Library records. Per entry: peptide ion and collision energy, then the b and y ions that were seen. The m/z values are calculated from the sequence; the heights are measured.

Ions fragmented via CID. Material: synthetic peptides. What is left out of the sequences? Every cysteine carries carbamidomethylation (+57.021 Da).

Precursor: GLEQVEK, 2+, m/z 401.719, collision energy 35
```text
632.325 1000 (y5)
171.113 280 (b2)
503.282 160 (y4)
656.325 150 (b6)
276.155 90 (y2)
147.113 80 (y1)
316.666 60 (y5^2+)
527.282 60 (b5)
375.224 50 (y3)
300.155 40 (b3)
373.208 30 (y6^2+)
428.214 20 (b4)
```

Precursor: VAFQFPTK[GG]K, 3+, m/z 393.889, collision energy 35
```text
505.277 1000 (y7^2+)
294.179 480 (y4^2+)
587.351 470 (y4)
171.113 420 (b2)
446.240 370 (b4)
540.795 290 (y8^2+)
734.420 130 (y5)
593.308 110 (b5)
367.713 90 (y5^2+)
490.298 90 (y3)
318.181 50 (b3)
431.743 50 (y6^2+)
147.113 10 (y1)
```

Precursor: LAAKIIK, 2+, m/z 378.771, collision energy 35
```text
572.413 1000 (y5)
643.450 400 (y6)
185.128 310 (b2)
322.229 300 (y6^2+)
610.429 290 (b6)
147.113 130 (y1)
497.345 100 (b5)
286.710 80 (y5^2+)
501.376 80 (y4)
373.281 50 (y3)
260.197 40 (y2)
384.261 40 (b4)
256.166 20 (b3)
```

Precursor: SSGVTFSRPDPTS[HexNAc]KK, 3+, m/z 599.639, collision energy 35
```text
733.878 1000 (y11^2+)
811.923 580 (y13^2+)
683.354 460 (y10^2+)
783.412 170 (y12^2+)
331.161 130 (b4)
382.213 100 (y5^2+)
763.420 90 (y5)
1034.490 90 (b10)
609.820 80 (y9^2+)
975.499 60 (y7)
855.439 50 (y14^2+)
232.093 40 (b3)
432.209 40 (b5)
566.275 40 (b11^2+)
579.277 40 (b6)
175.071 30 (b2)
411.709 20 (b8^2+)
517.749 20 (b10^2+)
822.410 20 (b8)
488.253 10 (y7^2+)
```

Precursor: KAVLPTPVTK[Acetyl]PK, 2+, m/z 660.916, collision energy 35
```text
909.540 1000 (y8)
412.292 350 (b4)
1022.624 160 (y9)
1077.667 110 (b10)
1121.693 90 (y10)
1192.730 80 (y11)
711.440 70 (y6)
455.274 40 (y8^2+)
511.816 40 (y9^2+)
244.166 30 (y2)
299.208 20 (b3)
515.319 20 (y4)
610.392 20 (b6)
806.513 20 (b8)
812.488 20 (y7)
356.224 10 (y6^2+)
414.271 10 (y3)
907.561 10 (b9)
```

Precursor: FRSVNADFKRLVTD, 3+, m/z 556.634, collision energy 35
```text
439.758 1000 (y7^2+)
790.384 640 (b7)
717.404 160 (b12^2+)
469.230 150 (b8^2+)
497.272 150 (y8^2+)
603.346 120 (y5)
731.441 120 (y6)
604.320 90 (b5)
667.870 90 (b11^2+)
235.092 80 (y2)
675.357 60 (b6)
533.277 50 (b9^2+)
490.277 40 (b4)
611.328 40 (b10^2+)
682.862 40 (y12^2+)
878.509 30 (y7)
937.453 30 (b8)
366.224 20 (y6^2+)
532.790 20 (y9^2+)
589.812 20 (y10^2+)
767.928 20 (b13^2+)
302.664 10 (b5^2+)
304.177 10 (b2)
395.696 10 (b7^2+)
639.346 10 (y11^2+)
```

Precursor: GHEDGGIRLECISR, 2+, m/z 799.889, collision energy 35
```text
580.814 1000 (y10^2+)
638.327 170 (y11^2+)
535.266 120 (y4)
777.392 100 (y6)
1064.512 90 (b10)
664.308 40 (y5)
771.378 40 (y13^2+)
1160.620 40 (y10)
439.157 30 (b4)
702.849 30 (y12^2+)
1424.659 30 (b13)
612.775 20 (b11^2+)
666.284 20 (b7)
669.317 20 (b12^2+)
712.833 20 (b13^2+)
822.385 20 (b8)
1337.627 20 (b12)
324.130 10 (b3)
375.235 10 (y3)
553.200 10 (b6)
```

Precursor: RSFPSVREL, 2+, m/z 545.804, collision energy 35
```text
480.257 1000 (b8^2+)
415.735 590 (b7^2+)
244.634 190 (b4^2+)
934.499 120 (y8)
674.362 110 (b6)
700.399 110 (y6)
847.467 110 (y7)
516.314 100 (y4)
391.209 90 (b3)
244.140 60 (b2)
575.294 60 (b5)
830.463 40 (b7)
302.177 30 (y5^2+)
959.506 30 (b8)
261.145 20 (y2)
350.703 20 (y6^2+)
467.753 20 (y8^2+)
603.346 10 (y5)
```

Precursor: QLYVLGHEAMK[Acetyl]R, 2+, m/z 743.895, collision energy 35
```text
870.425 1000 (y7)
983.509 580 (y8)
813.404 310 (y6)
623.324 280 (y10^2+)
676.345 210 (y5)
1082.578 200 (y9)
547.302 170 (y4)
405.213 160 (b3)
1245.641 160 (y10)
476.265 100 (y3)
492.258 90 (y8^2+)
541.792 80 (y9^2+)
617.366 80 (b5)
1312.672 80 (b11)
679.866 70 (y11^2+)
504.282 60 (b4)
811.446 60 (b7)
940.489 60 (b8)
345.224 50 (y2)
1142.566 50 (b10)
242.150 40 (b2)
407.205 40 (y6^2+)
435.716 30 (y7^2+)
674.387 30 (b6)
1011.526 30 (b9)
506.267 20 (b9^2+)
470.748 10 (b8^2+)
```

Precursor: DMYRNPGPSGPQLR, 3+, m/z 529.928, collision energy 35
```text
671.355 1000 (y12^2+)
509.724 625 (b9^2+)
417.682 597 (b7^2+)
513.314 555 (y4)
511.773 542 (y10^2+)
377.714 417 (y7^2+)
754.421 333 (y7)
680.282 319 (b5)
454.751 264 (y9^2+)
589.823 236 (y11^2+)
570.336 222 (y5)
657.368 194 (y6)
834.356 194 (b7)
466.208 153 (b8^2+)
416.262 139 (y3)
538.235 139 (b10^2+)
175.119 125 (y1)
586.761 125 (b11^2+)
247.075 111 (b2)
288.203 111 (y2)
736.875 111 (y13^2+)
707.333 97 (b13^2+)
406.225 83 (y8^2+)
410.138 69 (b3)
566.239 69 (b4)
650.791 56 (b12^2+)
257.161 42 (y4^2+)
285.672 42 (y5^2+)
329.188 42 (y6^2+)
389.171 42 (b6^2+)
283.623 28 (b4^2+)
340.645 28 (b5^2+)
777.335 28 (b6)
811.442 28 (y8)
```

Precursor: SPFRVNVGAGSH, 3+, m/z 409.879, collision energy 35
```text
522.273 1000 (y10^2+)
428.189 974 (y5)
351.190 395 (b6^2+)
400.724 369 (b7^2+)
429.235 329 (b8^2+)
371.167 237 (y4)
570.799 184 (y11^2+)
701.373 171 (b6)
300.130 158 (y3)
448.738 158 (y9^2+)
527.257 145 (y6)
185.092 132 (b2)
156.077 92 (y1)
214.598 79 (y5^2+)
587.330 66 (b5)
186.087 53 (y4^2+)
244.634 53 (b4^2+)
264.132 53 (y6^2+)
294.169 39 (b5^2+)
332.160 39 (b3)
464.754 39 (b9^2+)
488.262 39 (b4)
800.441 39 (b7)
536.780 26 (b11^2+)
641.300 26 (y7)
243.109 13 (y2)
321.154 13 (y7^2+)
370.688 13 (y8^2+)
493.264 13 (b10^2+)
740.369 13 (y8)
```

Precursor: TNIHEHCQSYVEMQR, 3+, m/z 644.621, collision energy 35
```text
635.767 1000 (b10^2+)
662.329 591 (y5)
802.341 591 (y12^2+)
563.261 545 (y4)
858.883 500 (y13^2+)
912.424 455 (y7)
510.719 409 (b8^2+)
554.235 318 (b9^2+)
600.760 318 (y9^2+)
825.392 318 (y6)
685.301 273 (b11^2+)
732.342 273 (b6)
749.823 227 (b12^2+)
434.218 182 (y3)
595.283 182 (b5)
669.290 182 (y10^2+)
733.811 136 (y11^2+)
216.098 91 (b2)
446.690 91 (b7^2+)
466.241 91 (b4)
879.372 91 (b14^2+)
892.373 91 (b7)
1040.483 91 (y8)
303.178 45 (y2)
815.343 45 (b13^2+)
```

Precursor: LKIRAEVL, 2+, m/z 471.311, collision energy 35
```text
405.763 1000 (b7^2+)
700.435 500 (y6)
414.769 210 (y7^2+)
711.451 130 (b6)
810.520 110 (b7)
242.186 70 (b2)
587.351 70 (y5)
231.170 60 (y2)
356.229 40 (b6^2+)
511.371 30 (b4)
355.270 20 (b3)
828.530 20 (y7)
582.409 10 (b5)
```

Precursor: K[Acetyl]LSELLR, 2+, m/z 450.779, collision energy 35
```text
617.362 1000 (y5)
284.197 240 (b2)
530.330 70 (y4)
288.203 60 (y2)
371.229 60 (b3)
730.446 60 (y6)
175.119 50 (y1)
401.287 50 (y3)
726.440 30 (b6)
500.271 20 (b4)
613.356 20 (b5)
```